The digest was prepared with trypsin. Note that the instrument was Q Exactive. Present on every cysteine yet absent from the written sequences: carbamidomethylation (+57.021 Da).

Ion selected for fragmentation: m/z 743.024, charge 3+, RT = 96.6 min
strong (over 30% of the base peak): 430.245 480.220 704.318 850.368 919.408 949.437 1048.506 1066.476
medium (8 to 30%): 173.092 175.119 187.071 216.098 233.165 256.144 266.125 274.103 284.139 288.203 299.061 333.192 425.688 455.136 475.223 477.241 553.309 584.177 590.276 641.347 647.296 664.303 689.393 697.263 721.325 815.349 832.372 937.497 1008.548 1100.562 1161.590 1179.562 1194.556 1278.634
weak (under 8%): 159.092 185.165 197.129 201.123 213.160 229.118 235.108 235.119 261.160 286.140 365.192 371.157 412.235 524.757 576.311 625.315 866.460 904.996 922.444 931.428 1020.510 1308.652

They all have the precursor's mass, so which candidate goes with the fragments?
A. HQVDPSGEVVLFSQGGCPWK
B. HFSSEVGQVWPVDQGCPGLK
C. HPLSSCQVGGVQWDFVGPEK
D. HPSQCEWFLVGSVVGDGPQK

A; HQVDPSGEVVLFSQGGCPWK.

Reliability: 99%
Assignments:
159.092	immonium W
185.165	VL-28 internal
187.071	GE internal
201.123	EV-28 internal
213.160	VL internal
216.098	SQ internal
229.118	EV internal
233.165	LF-28 internal
235.108	FS internal
256.144	PW-28 internal
261.160	LF internal
266.125	b2
284.139	PW internal
286.140	GEV internal
333.192	y2
365.192	b3
371.157	PSGE internal
412.235	y3-18
425.688	b8^2
430.245	y3
475.223	b9^2
480.220	b4
524.757	b10^2
590.276	y4
647.296	y5
664.303	b6
704.318	y6
721.325	b7
815.349	y7-17
832.372	y7
850.368	b8
919.408	y8
931.428	b9-18
949.437	b9
1020.510	a10
1048.506	b10
1066.476	y9
1161.590	b11
1179.562	y10
1278.634	y11
1308.652	b12
Probable second peptide in the scan: TGDIYAAGILSYDK, charge 2, m/z 743.87; its peaks: b3 274.103, y5 625.315, y8 866.460, y9 937.497, y10 1100.562